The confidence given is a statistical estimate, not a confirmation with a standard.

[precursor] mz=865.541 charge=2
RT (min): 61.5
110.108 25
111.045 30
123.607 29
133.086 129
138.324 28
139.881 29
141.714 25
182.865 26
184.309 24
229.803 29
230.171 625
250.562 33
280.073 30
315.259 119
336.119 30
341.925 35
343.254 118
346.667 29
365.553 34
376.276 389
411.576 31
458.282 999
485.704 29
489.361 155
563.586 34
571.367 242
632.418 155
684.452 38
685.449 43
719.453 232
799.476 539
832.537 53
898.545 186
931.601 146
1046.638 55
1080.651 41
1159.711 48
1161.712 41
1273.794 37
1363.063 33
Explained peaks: 376.276: y1, 489.361: y2, 632.418: y3, 719.453: y4, 832.537: y5, 931.601: y6, 1046.638: y7, 1159.711: y8, 343.254: b1, 458.282: b2, 571.367: b3, 684.452: b4, 799.476: b5, 898.545: b6, 1080.651: b8-H2O, 315.259: a1, 230.171: intact tag
Peptide candidates:
1. [+229.1629]-LDILDVLSE[+14.0157]IK[+229.1629] [very likely]
Molecular formula: C74[13C]8H142N14[15N]2O23 | Theoretical neutral mass: 1729.0643 Da | Backbone bonds with an ion: 10 of 10 | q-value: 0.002 | Taxon: Mus musculus | Precursor neutral mass: 1729.067 Da | Residues the ladder does not order: none

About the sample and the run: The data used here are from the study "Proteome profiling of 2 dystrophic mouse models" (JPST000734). Source species: Mus musculus. Experimental condition: strain: C57BL/6 background; material: tibialis anterior muscle; health: mixed: healthy and Duchenne muscular dystrophy models; multiplexed genotypes: wild type, mdx, mdx52 (3 mice each); fraction: IEF fraction 27. Cleavage enzyme: trypsin. Instrument used: Q Exactive. Fragmentation used: HCD.